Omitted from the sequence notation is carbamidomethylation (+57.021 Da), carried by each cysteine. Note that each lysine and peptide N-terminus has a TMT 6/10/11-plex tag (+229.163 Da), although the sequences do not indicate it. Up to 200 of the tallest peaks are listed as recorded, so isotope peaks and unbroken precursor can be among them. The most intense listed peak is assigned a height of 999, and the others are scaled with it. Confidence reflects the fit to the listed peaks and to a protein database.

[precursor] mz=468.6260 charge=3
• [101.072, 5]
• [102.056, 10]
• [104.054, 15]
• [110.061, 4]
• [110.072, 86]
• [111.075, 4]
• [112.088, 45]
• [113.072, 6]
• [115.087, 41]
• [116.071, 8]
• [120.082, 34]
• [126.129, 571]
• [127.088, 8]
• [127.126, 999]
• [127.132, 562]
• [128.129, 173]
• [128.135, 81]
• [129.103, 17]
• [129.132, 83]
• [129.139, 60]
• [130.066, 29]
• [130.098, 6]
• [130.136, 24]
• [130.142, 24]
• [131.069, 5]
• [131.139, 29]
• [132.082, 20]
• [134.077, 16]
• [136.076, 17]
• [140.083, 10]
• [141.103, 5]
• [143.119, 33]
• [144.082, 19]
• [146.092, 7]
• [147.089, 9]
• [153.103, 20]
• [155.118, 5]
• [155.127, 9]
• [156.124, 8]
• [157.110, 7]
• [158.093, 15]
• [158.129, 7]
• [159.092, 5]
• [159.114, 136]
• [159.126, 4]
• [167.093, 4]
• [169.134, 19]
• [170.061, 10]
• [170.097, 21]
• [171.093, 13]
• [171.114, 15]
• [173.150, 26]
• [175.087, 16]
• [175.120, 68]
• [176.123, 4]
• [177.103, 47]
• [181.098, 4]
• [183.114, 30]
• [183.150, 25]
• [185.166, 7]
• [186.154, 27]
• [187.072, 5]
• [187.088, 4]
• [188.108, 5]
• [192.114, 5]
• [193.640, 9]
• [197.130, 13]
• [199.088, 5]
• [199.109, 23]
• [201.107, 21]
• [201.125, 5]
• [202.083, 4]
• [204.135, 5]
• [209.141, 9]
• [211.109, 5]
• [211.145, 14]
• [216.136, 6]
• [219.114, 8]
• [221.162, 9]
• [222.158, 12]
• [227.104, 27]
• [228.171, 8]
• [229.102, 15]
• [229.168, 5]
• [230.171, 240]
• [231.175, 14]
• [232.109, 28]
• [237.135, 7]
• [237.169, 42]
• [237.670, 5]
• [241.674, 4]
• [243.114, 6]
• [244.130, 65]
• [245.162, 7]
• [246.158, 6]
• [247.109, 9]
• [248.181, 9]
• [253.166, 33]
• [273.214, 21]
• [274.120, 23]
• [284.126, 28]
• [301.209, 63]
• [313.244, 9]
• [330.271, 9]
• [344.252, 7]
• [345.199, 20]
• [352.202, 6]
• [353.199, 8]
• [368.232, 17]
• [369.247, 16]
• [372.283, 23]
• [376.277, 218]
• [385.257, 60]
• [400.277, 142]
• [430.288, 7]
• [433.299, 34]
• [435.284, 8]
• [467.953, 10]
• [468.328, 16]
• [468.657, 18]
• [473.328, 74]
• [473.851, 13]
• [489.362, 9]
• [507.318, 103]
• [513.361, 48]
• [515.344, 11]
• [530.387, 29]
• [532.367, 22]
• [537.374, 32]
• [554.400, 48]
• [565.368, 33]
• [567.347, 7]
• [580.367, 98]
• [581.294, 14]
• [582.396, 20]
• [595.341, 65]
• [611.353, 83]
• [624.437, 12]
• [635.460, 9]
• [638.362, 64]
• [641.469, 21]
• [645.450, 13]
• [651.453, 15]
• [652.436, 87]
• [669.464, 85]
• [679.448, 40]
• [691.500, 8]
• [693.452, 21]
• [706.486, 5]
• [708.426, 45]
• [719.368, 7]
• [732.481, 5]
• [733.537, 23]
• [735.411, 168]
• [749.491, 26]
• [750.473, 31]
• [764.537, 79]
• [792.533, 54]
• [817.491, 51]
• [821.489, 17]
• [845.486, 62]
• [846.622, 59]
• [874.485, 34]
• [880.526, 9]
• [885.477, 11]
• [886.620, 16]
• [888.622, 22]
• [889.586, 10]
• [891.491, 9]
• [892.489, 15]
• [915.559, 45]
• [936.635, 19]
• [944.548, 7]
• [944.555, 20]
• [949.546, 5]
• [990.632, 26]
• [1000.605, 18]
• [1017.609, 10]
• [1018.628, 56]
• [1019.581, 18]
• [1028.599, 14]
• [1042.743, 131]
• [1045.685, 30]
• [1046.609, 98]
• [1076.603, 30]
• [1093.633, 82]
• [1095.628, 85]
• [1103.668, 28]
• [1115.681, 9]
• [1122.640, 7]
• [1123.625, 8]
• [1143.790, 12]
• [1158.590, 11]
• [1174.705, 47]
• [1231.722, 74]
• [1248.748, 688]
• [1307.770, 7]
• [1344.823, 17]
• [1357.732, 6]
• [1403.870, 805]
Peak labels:
376.277 → y1
507.318 → y2
638.362 → y3
735.411 → y4
1103.668 → y7
301.209 → b1
400.277 → b2
513.361 → b3
669.464 → b4
1028.599 → b7
874.485 → y5-NH3
651.453 → b4-H2O
652.436 → b4-NH3
749.491 → b5-NH3
880.526 → b6-NH3
273.214 → a1
372.283 → a2
641.469 → a4
1000.605 → a7
1403.870 → precursor
104.054 → imm. M
112.088 → imm. R-NH3
230.171 → whole tag
126.129 → reporter
127.126 → reporter
127.132 → reporter
128.129 → reporter
128.135 → reporter
129.132 → reporter
129.139 → reporter
130.136 → reporter
130.142 → reporter
131.139 → reporter
231.175 → whole tag iso1
Leading candidate: AVLRPMMK
Certainty: confident
Alternative assignments: none found
Elemental formula: C57[13C]8H116N14[15N]2O13S2
Monoisotopic mass: 1402.8558 Da
Matched intensity: 53%
Bond coverage: 7 of 7
From protein: 3-oxoacyl-[acyl-carrier-protein] reductase (fabG, Q0K8M1)
Measured neutral mass: 1402.856 Da
Order not fixed by the main ion series: none

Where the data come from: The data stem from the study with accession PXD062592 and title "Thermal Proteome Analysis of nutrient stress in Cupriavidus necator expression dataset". In terms of species, the sample is from Cupriavidus necator H16. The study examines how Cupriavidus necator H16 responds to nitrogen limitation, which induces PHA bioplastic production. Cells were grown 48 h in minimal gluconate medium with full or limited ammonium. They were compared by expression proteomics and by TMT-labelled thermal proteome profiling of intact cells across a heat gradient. Sample conditions: strain: H16; material: cells. Proteolysis: trypsin. Run on Q Exactive. Peaks come from MaxQuant's processed lists, in which most multiply charged fragments are given as 1+.